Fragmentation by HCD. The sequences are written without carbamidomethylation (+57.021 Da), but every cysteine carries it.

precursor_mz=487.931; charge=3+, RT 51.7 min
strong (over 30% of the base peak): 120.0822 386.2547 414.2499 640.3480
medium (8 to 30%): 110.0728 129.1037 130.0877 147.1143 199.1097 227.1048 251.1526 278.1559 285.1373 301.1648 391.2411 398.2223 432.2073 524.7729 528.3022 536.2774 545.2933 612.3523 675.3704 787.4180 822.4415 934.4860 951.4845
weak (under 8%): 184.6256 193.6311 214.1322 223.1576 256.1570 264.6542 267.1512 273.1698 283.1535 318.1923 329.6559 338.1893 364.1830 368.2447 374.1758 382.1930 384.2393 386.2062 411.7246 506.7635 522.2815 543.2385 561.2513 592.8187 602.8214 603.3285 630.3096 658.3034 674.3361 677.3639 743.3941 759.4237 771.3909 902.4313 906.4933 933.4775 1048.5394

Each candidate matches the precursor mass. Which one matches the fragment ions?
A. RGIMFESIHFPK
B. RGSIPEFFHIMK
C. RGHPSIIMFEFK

Option B, RGSIPEFFHIMK. Totals of matched b and y ions: 7 for A, 21 for B and 2 for C.

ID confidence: 0.99
What each peak is: {"Imm-H": 110.0728, "Imm-F": 120.0822, "y1-H2O": 129.1037, "y1-NH3": 130.0877, "y1": 147.1143, "int PE-CO": 199.1097, "b2": 214.1322, "int HI-CO": 223.1576, "int PE": 227.1048, "int HI": 251.1526, "b5++": 256.1570, "y4++": 264.6542, "a3": 273.1698, "y2": 278.1559, "b3-H2O": 283.1535, "int FH": 285.1373, "b3": 301.1648, "y5++": 338.1893, "int PEF": 374.1758, "int HIM": 382.1930, "a4": 386.2547, "y3": 391.2411, "int FHI": 398.2223, "y6++": 411.7246, "b4": 414.2499, "int FFH": 432.2073, "y8++": 524.7729, "y4": 528.3022, "b9++": 536.2774, "int FFHI": 545.2933, "int EFFH": 561.2513, "b10++": 592.8187, "a6": 612.3523, "b6": 640.3480, "int PEFFH": 658.3034, "y5": 675.3704, "a7": 759.4237, "int PEFFHI": 771.3909, "b7": 787.4180, "y6": 822.4415, "a8": 906.4933, "y7-H2O": 933.4775, "b8": 934.4860, "y7": 951.4845, "y8": 1048.5394}